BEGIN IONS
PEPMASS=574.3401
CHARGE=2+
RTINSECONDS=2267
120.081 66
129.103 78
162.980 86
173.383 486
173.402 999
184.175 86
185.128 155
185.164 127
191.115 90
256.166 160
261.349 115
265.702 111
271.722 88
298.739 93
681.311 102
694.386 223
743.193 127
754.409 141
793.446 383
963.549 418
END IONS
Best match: IAAVVESIFAK
How sure: 0.90
Mods: none
Share of listed intensity explained: 36%
Cleavages seen: 4 of 10
From protein: Oxoglutarate dehydrogenase inhibitor (odhI, A0A0D8FTU9)
Position in protein: 10-20
Protein's organism: Ferrimicrobium acidiphilum
Peak assignments: imm(F) at 120.081, y1-H2O at 129.103, b2 at 185.128, b3 at 256.166, y6 at 694.386, y7 at 793.446, y9 at 963.549

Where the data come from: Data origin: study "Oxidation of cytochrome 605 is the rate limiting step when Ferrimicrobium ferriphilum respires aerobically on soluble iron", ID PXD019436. The sample analysed here came from Ferrimicrobium acidiphilum DSM 19497. The protein sample was treated with trypsin for digestion. Instrument: Orbitrap Fusion; fragmentation: HCD.